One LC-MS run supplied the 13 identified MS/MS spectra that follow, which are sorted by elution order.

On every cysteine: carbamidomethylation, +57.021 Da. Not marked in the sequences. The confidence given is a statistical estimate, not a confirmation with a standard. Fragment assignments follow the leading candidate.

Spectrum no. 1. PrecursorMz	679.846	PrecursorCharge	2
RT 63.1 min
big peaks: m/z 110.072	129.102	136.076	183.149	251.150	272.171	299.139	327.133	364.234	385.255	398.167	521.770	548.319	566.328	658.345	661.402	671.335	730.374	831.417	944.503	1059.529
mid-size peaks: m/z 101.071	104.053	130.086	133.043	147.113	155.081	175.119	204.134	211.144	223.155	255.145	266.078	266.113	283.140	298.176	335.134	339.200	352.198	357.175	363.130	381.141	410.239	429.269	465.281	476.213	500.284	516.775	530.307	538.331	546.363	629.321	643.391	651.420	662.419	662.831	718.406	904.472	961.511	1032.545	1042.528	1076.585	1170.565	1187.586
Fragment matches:
129.102  y1-18
136.076  immonium Y
299.139  a2
398.167  b3
327.133  b2
1032.545  y10
961.511  y9
147.113  y1
516.775  y10^2+
718.406  y7
130.086  y1-17
204.134  y2
Peptide matches:
- YYAGWADKVTGK (prob. 90%)

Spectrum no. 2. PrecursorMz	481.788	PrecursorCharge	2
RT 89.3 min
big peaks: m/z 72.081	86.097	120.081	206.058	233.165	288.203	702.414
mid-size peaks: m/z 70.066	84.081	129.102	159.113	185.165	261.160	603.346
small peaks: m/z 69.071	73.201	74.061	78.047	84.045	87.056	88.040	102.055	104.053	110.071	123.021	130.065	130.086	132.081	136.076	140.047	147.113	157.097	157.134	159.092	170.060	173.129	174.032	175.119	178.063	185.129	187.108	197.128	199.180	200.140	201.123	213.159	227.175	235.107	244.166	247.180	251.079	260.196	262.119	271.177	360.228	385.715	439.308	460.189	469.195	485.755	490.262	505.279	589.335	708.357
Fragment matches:
86.097  immonium L/I
233.165  a2
120.081  immonium F
702.414  y6
288.203  y2
72.081  immonium V
261.160  b2
603.346  y5
185.165  internal IV-28
490.262  y4
175.119  y1
213.159  internal IV
360.228  b3
201.123  internal IS
88.040  immonium D
173.129  internal IS-28
271.177  y2-17
Peptide matches:
- FIVISDLR (prob. 98%)

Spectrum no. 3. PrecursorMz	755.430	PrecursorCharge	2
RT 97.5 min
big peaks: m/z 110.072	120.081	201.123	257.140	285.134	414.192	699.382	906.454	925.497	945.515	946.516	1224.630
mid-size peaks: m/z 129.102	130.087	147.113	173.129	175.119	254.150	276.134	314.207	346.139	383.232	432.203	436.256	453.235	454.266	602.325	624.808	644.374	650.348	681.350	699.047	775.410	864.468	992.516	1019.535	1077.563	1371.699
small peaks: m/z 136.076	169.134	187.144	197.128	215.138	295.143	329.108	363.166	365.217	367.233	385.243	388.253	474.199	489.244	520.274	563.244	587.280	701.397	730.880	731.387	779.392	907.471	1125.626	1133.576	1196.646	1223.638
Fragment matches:
925.497  y8
201.123  b2
129.102  y1-18
173.129  a2
147.113  y1
314.207  b3
454.266  b5-18
130.087  y1-17
650.348  internal PPNDLI
731.387  y6
1196.646  y11
1125.626  y10
385.243  b4
367.233  b4-18
Peptide matches:
- SIIASLPPNDLIEK (prob. 90%)

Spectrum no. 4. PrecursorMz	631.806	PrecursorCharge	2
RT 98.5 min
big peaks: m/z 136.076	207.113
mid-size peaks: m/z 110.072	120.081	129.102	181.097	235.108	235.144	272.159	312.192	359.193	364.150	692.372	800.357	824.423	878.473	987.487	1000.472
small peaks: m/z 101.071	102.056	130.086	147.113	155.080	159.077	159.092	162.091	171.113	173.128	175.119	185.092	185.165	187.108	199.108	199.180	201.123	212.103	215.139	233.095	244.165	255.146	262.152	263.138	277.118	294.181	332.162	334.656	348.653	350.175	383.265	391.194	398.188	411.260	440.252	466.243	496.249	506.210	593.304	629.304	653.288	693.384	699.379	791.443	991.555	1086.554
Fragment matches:
136.076  immonium Y
120.081  immonium F
235.144  a2
1000.472  y8
800.357  y6
263.138  b2
653.288  y5
175.119  y1
332.162  b3-18
391.194  y3
102.056  immonium E
262.152  y2
Peptide matches:
- VYSLFFDESR (prob. 99%)
Looks chimeric with: SAILSVVSFSPR/2 at m/z 631.86, with b2 159.077, b3 272.159, y5 593.304, y6 692.372, y7 791.443, y8 878.473, y9 991.555

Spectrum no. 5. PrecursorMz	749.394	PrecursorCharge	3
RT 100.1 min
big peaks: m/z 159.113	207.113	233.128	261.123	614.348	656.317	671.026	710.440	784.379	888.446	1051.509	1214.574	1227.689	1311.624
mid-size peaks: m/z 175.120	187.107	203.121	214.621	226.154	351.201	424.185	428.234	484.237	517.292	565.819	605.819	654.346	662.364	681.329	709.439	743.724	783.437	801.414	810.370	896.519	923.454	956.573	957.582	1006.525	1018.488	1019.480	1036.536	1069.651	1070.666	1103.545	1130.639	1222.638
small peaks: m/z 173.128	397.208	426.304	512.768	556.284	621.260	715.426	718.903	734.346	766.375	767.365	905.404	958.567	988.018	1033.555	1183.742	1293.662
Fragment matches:
1036.536  y8
214.621  b3^2+
923.454  y7
662.364  b11^2+
605.819  b10^2+
175.120  y1
810.370  y6
743.724  prec-17^3+
681.329  y5
1222.638  y10
428.234  b3
1006.525  b8-18
556.284  b9^2+
1293.662  y11
512.768  b8^2+
718.903  b12^2+
Peptide matches:
- RRDPELWASVLLETNQYR (prob. 99%)

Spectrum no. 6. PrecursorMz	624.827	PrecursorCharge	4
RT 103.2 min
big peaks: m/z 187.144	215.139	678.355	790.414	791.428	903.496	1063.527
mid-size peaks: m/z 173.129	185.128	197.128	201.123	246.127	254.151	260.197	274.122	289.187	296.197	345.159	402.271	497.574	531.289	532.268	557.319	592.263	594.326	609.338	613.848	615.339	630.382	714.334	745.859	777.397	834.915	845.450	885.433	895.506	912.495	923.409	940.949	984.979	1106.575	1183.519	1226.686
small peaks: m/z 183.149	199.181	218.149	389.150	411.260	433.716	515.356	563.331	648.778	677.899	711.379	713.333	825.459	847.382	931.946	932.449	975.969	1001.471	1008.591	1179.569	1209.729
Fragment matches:
187.144  y3^2+
215.139  b2
885.433  y15^2+
777.397  y13^2+
1106.575  y9
197.128  b2-18
260.197  y2
834.915  y14^2+
940.949  y16-17^2+
984.979  y17^2+
912.495  y7
411.260  b4-18
825.459  y6
975.969  y17-18^2+
Peptide matches:
- TLITVAQTDGNYLGHSWHEILK (prob. 90%)

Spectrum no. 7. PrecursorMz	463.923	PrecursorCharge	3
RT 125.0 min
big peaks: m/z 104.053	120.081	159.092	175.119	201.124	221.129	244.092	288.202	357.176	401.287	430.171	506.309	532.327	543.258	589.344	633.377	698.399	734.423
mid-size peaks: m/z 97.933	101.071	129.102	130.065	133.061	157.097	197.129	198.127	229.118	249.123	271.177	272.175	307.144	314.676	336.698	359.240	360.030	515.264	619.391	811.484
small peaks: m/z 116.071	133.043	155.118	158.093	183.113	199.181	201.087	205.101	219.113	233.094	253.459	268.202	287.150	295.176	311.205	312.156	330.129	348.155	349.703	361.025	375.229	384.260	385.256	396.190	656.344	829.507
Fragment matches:
401.287  y3
532.327  y4
175.119  y1
633.377  y5
244.092  internal DQ
734.423  y6
357.176  b3
288.202  y2
201.124  a2
104.053  immonium M
430.171  internal DQW
543.258  b4
159.092  immonium W
101.071  immonium Q
229.118  b2
271.177  y2-17
515.264  a4
205.101  internal TM-28
829.507  y7-18
158.093  y1-17
384.260  y3-17
656.344  b5
233.094  internal TM
Peptide matches:
- IDQWLTTMLLR (prob. 99%)

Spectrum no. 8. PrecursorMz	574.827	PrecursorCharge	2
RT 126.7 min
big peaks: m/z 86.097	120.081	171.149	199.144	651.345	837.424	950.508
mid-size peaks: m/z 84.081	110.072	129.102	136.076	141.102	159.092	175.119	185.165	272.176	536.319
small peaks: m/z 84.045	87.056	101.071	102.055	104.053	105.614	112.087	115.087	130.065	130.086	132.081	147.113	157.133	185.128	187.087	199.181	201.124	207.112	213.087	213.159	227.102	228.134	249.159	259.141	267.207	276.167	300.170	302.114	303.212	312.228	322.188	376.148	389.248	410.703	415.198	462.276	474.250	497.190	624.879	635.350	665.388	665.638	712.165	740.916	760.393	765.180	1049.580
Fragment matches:
86.097  immonium L/I
171.149  a2
199.144  b2
837.424  y6
950.508  y7
651.345  y5
120.081  immonium F
536.319  y4
159.092  immonium W
175.119  y1
185.165  internal VL-28
272.176  internal LW-28
300.170  internal LW
312.228  b3
213.159  internal VL
276.167  y2
389.248  y3
1049.580  y8
415.198  internal LWD
302.114  internal WD
112.087  immonium R-17
410.703  y6-17^2+
259.141  y2-17
Peptide matches:
- VVLWDFLTR (prob. 99%)

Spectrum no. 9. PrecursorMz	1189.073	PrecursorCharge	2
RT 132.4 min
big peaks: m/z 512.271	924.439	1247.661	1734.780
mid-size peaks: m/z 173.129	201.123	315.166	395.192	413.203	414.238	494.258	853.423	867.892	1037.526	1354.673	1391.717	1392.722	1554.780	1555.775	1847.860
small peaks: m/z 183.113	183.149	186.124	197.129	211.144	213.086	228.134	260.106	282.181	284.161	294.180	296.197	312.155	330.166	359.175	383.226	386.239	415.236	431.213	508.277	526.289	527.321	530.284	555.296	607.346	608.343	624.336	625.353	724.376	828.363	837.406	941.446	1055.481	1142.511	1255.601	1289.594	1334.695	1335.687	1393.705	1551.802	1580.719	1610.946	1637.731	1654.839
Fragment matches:
1734.780  y16
924.439  y17^2+
512.271  b5-18
867.892  y16^2+
413.203  b4-18
1847.860  y17
201.123  internal TV
173.129  internal TV-28
853.423  y7
625.353  b6-18
312.155  b3-18
530.284  b5
211.144  internal LP
431.213  b4
724.376  y6
1142.511  y10
183.113  internal TV-18
1637.731  y15
1289.594  y11
330.166  b3
183.149  internal LP-28
213.086  b2-18
1580.719  y14
1055.481  y9
Peptide matches:
- ETVTVLPGGSFFSSDESFAMIR (prob. 99%)

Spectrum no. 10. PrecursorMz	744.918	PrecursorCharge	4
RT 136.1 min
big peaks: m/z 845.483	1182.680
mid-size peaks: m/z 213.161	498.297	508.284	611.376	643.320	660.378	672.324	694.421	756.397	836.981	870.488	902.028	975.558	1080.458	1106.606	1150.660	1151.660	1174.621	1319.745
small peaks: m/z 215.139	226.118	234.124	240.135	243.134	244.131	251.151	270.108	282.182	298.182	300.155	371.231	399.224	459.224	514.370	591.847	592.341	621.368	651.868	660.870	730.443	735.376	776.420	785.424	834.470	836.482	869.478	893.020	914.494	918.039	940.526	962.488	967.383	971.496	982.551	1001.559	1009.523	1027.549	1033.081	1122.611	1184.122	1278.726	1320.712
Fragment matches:
1182.680  y11
845.483  y16^2+
213.161  b2
902.028  y17^2+
660.378  y12^2+
975.558  y18^2+
611.376  b6
1319.745  y12
1174.621  b11
836.981  y16-17^2+
730.443  y6
836.482  y16-18^2+
399.224  internal LEGV
243.134  internal LE
251.151  internal IH
1027.549  b10
371.231  internal LGTV
226.118  internal PAG
893.020  y17-18^2+
514.370  y4
591.847  y11^2+
300.155  internal LEG
244.131  internal GVS
1009.523  b10-18
1001.559  b20-18^2+
651.868  y12-17^2+
215.139  internal LE-28
Peptide matches:
- VILEGVSNTNFLGTVIHPAGNISELLLR (prob. 90%)

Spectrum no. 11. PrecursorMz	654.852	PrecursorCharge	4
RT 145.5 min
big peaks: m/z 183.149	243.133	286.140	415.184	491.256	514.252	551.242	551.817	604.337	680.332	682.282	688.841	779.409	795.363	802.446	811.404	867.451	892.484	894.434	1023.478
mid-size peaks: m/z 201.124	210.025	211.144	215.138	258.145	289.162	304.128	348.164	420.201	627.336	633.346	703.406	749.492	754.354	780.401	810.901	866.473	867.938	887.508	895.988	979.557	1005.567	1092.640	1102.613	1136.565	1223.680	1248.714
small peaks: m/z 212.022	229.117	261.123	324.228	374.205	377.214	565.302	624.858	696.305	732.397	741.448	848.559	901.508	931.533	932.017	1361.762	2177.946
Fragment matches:
491.256  y4
604.337  y5
867.451  b15-17^2+
688.841  b12-17^2+
703.406  y6
866.473  y7
895.988  y15^2+
979.557  y8
754.354  b13-17^2+
1092.640  y9
348.164  b6-18^2+
1223.680  y10
810.901  b14-17^2+
565.302  y14^3+
377.214  y3
374.205  internal IPY
696.305  b6-17
Peptide matches:
- QSNVHFIPYAVHMILYVLNTTR (prob. 90%)

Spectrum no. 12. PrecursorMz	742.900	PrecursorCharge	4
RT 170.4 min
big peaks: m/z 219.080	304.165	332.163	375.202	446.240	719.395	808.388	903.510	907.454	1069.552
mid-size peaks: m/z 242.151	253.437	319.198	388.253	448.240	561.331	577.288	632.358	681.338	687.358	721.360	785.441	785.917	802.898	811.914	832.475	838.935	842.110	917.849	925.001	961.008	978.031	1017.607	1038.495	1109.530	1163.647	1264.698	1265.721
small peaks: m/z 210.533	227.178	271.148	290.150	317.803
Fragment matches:
219.080  b2
719.395  y7
304.165  a3
332.163  b3
903.510  y9
632.358  y6
832.475  y8
1163.647  y11
842.110  y23^3+
1264.698  y12
561.331  y5
448.240  y4
319.198  y3
Peptide matches:
- SMLIAESVNHIMQHLTFLALSAIETAK (prob. 90%)

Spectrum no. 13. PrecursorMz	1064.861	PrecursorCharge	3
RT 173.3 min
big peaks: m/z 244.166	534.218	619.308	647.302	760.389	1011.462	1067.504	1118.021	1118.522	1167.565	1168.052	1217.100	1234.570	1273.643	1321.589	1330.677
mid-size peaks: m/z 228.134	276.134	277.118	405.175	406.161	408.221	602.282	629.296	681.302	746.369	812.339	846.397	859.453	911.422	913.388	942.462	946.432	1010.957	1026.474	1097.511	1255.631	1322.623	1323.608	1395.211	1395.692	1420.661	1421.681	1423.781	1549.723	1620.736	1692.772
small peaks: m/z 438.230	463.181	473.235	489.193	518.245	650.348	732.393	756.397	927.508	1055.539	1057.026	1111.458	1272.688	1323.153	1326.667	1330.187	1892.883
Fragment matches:
1273.643  y23^2+
1217.100  y22^2+
1118.522  y20^2+ isotope
647.302  b6
1167.565  y21^2+
1321.589  y11
760.389  b7
534.218  b5
1011.462  y18^2+ isotope
1118.021  y20^2+
619.308  a6
244.166  y2
1234.570  y10
1067.504  y19^2+
859.453  b8
1010.957  y18^2+
681.302  y5
1420.661  y12
946.432  y17^2+
1620.736  y14
846.397  y15^2+
1097.511  y9
405.175  b4
913.388  y7
277.118  internal FE
1549.723  y13
276.134  b3
406.161  internal FEE
629.296  b6-18
1026.474  y8
812.339  y6
518.245  y4
463.181  internal GFEE
732.393  a7
1330.187  y24^2+
Peptide matches:
- AGFEEIIVVTLEAEAAEVSHALTMYCNPK (prob. 99%)

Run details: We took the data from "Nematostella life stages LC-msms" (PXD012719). This sample is of Nematostella vectensis origin. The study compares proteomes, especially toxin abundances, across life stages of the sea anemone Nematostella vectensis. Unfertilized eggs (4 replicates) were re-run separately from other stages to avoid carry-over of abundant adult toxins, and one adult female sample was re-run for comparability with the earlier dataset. Protein cleavage by trypsin. Acquisition: HCD on Q Exactive.